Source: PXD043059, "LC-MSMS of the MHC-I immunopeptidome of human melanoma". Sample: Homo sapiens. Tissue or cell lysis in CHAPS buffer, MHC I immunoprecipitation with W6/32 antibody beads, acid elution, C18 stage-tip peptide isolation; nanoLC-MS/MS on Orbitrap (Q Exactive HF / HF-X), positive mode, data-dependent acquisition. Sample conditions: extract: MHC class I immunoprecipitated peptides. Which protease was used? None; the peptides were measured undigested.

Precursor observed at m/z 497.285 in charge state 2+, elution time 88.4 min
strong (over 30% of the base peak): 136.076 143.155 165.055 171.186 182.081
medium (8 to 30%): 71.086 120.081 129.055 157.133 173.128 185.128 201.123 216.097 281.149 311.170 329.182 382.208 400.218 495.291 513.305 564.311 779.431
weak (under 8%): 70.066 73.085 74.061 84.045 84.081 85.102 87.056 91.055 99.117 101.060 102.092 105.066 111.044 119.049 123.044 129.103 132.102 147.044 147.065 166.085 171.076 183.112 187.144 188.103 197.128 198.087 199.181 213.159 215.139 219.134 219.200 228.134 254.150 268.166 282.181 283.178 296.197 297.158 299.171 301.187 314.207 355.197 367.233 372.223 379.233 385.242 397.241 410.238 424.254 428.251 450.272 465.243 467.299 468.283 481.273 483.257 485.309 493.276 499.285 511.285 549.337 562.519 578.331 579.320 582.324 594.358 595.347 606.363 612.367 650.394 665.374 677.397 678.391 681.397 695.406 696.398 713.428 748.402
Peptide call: ALNTIVTVY
Chance of being right: 0.99
Formula: C46H76N10O14
Monoisotopic mass: 992.5542 Da
Bond coverage: 7 of 8
Protein: Cytoskeleton-associated protein 5 (CKAP5, Q14008)
Location: 1386-1394
Order taken from the database: A1-L2
Peak labels:
182.08  y1
281.15  y2
481.27  y4
594.36  y5
695.41  y6
185.13  b2
299.17  b3
400.22  b4
513.31  b5
612.37  b6
713.43  b7
677.40  y6-H2O
382.21  b4-H2O
495.29  b5-H2O
595.35  b6-NH3
696.40  b7-NH3
157.13  a2
372.22  a4
485.31  a5
296.20  int. TIV-H2O
311.17  int. LNT-H2O
314.21  int. TIV
329.18  int. LNT
428.25  int. NTIV
74.06  imm T
87.06  imm N
136.08  imm Y